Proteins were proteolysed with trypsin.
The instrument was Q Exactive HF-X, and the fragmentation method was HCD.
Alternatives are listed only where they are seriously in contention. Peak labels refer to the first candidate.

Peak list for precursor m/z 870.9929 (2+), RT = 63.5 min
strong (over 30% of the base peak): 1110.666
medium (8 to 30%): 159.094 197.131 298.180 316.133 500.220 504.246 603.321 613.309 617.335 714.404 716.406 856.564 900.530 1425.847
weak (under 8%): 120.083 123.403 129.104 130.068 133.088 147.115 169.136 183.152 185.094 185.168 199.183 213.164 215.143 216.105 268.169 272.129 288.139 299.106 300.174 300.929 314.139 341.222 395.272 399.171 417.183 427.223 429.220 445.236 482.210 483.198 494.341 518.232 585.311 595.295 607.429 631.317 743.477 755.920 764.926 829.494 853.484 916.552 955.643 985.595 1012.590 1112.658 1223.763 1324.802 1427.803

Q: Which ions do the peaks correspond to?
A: y1-H2O 129.10, y1 147.12, W immonium 159.09, internal LV-CO 185.17, internal TL-H2O 197.13, internal LV 213.16, internal TL 215.14, a2 288.14, b2 316.13, internal LPIA 395.27, b3-H2O 399.17, b3 417.18, y4-H2O 429.22, internal ETTL 445.24, internal PIALV 494.34, b4-H2O 500.22, y5 504.25, b4 518.23, a5 603.32, internal PIALVI 607.43, b5-H2O 613.31, y6 617.34, b5 631.32, y7 716.41, y8 829.49, y9 900.53, y11 1110.67, y12 1223.76, y13 1324.80, y14 1425.85

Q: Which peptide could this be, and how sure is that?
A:
1) WETTLPIALVIGNEGK (prob. 99%)

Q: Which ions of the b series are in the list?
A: b2, b3, b4 and b5.

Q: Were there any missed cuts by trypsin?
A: No site was missed.

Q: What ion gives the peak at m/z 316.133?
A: What appears at m/z 316.133 is b2, namely the first 2 residues (WE), charge 1+.